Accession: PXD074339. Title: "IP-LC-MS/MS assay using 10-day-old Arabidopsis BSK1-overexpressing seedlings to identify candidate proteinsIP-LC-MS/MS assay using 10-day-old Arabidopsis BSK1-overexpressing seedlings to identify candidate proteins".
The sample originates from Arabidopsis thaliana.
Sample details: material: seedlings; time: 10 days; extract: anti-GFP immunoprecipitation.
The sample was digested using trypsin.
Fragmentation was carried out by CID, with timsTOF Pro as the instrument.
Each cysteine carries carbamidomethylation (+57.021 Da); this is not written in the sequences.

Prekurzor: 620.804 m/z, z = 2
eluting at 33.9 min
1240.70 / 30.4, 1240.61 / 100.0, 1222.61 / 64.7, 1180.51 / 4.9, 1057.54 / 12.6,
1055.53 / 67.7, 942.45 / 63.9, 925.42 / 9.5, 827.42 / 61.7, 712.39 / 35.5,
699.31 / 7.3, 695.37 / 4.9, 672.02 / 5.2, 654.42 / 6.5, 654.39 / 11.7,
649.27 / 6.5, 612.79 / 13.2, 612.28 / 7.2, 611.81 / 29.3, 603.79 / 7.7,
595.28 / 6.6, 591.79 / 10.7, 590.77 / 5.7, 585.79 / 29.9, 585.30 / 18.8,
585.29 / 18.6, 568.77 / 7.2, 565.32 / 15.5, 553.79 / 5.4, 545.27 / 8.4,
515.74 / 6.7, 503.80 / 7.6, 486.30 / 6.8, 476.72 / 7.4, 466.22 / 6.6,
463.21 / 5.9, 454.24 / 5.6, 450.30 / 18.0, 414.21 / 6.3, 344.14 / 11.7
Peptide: ANLN[Deamidated]DFDRFK
Conf.: firm
Theoretical neutral mass: 1239.5884 Da | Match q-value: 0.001
Fragment annotation: y3 (450.30) | y4 (565.32) | y5 (712.39) | y6 (827.42) | y6++ (414.21) | y7 (942.45) | y8 (1055.53) | y9++ (585.29) | y5-NH3 (695.37) | y7-NH3 (925.42) | y7-NH3++ (463.21) | p-H2O++ (611.81) | p (1240.61)